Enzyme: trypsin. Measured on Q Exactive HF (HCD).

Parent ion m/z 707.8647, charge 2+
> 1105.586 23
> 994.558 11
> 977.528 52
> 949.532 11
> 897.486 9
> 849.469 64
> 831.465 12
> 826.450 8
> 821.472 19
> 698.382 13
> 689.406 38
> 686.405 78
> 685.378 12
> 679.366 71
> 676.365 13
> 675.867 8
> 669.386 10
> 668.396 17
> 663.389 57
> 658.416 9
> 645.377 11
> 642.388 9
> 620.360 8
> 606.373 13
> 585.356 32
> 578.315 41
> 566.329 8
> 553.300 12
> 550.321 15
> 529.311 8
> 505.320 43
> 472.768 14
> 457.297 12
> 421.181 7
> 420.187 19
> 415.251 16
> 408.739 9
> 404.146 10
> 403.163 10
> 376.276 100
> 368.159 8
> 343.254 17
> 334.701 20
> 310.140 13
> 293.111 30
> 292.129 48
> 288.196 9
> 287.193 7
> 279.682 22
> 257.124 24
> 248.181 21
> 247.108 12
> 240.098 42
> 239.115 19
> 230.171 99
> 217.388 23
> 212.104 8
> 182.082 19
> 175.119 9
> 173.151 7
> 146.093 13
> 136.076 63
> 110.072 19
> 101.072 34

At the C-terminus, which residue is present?
Tyrosine [Y].

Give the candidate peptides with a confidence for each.
(+229.16)-INQTYQQQY - 99%

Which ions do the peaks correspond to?
immonium Q	101.072
immonium Y	136.076
y1	182.082
tag ion	230.171
y2-18	292.129
y2-17	293.111
y2	310.140
b1	343.254
y3-18	420.187
b2	457.297
b3	585.356
b4-18	668.396
b4	686.405
a5	821.472
b5-18	831.465
b5	849.469
a6	949.532
b6	977.528
b7	1105.586